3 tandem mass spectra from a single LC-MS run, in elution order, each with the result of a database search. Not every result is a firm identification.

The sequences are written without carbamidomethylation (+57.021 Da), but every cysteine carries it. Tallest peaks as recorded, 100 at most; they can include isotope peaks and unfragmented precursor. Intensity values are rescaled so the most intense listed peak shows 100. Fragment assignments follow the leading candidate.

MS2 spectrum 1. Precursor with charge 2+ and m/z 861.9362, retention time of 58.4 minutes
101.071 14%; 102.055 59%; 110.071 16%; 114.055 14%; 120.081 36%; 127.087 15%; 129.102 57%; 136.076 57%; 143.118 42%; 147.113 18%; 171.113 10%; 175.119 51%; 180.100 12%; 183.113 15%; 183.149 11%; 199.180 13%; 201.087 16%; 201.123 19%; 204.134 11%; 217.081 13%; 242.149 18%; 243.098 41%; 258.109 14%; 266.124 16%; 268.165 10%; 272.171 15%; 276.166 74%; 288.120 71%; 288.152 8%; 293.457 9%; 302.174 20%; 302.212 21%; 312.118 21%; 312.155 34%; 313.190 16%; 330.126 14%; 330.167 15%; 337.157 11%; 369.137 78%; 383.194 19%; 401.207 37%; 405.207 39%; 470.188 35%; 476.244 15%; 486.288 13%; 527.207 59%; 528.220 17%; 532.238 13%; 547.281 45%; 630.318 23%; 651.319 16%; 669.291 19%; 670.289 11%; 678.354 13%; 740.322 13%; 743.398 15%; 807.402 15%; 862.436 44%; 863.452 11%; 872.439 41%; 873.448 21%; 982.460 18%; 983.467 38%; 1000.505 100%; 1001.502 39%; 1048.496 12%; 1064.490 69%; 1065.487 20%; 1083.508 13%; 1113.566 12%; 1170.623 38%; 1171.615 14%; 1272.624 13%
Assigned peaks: y(5) at 532.24 | y(6) at 669.29 | y(7) at 740.32 | y(9) at 982.46 | b(2) at 201.12 | b(3) at 330.17 | b(4) at 401.21 | y(2)-H2O at 258.11 | y(10)-NH3 at 1064.49 | b(2)-H2O at 183.11 | b(3)-H2O at 312.16 | b(4)-H2O at 383.19 | a(3) at 302.17 | imm. Q at 101.07 | imm. E at 102.06 | imm. H at 110.07 | y(6) isotope at 670.29 | y(10)-NH3 isotope at 1065.49
Leading candidate: ISEALQVLEAHQAGQE
Probability: 0.90

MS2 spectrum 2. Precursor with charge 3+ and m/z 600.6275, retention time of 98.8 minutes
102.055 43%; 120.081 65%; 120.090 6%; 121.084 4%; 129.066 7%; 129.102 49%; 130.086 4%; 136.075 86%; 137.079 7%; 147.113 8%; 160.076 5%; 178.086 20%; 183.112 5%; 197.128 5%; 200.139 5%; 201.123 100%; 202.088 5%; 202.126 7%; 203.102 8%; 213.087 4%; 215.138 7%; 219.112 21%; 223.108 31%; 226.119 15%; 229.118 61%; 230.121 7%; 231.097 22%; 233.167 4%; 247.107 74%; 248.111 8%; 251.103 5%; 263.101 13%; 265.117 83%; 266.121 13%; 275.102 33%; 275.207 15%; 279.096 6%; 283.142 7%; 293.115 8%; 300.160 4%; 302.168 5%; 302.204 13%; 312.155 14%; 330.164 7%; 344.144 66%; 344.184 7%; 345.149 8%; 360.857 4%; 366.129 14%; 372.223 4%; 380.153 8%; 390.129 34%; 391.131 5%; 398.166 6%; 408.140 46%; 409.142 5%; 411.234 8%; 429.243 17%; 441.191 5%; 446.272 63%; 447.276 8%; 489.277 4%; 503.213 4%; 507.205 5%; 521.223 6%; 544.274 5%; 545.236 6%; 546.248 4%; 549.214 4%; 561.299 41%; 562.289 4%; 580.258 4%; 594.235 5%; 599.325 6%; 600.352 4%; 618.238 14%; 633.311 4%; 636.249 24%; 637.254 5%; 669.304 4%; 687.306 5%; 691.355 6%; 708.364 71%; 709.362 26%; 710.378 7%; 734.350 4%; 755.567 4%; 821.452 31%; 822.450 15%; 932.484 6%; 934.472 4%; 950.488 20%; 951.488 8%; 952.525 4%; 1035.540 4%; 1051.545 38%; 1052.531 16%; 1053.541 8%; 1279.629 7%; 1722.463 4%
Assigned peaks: nothing assigned
Leading candidate: no confident match

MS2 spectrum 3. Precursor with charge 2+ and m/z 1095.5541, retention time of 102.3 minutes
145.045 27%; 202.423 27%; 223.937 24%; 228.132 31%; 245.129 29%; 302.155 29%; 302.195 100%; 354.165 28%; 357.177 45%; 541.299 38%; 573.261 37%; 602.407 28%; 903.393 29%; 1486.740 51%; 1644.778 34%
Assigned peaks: b(2) at 228.13 | b(3) at 357.18 | b(5) at 541.30 | y(13)-CH4SO at 1486.74
Leading candidate: VQELAVPFQGDELEDM[+15.9949]LLK
Probability: 0.60
Other contenders: anything else - 0.40

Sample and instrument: Sampled organism(s): Phaeodactylum tricornutum. 20 µg protein stacked in NuPAGE gel, in-gel trypsin digestion, tip-based strong cation exchange into 4 fractions, C18 desalting; nanoLC (Reprosil C18, 140 min gradient) on Q Exactive HF, data-dependent MS/MS. Sample details: strain: Pt1 CCMP2561; material: cells; time: 7 days. Protein cleavage by trypsin. Tandem mass spectra were obtained on Q Exactive HF by means of HCD fragmentation.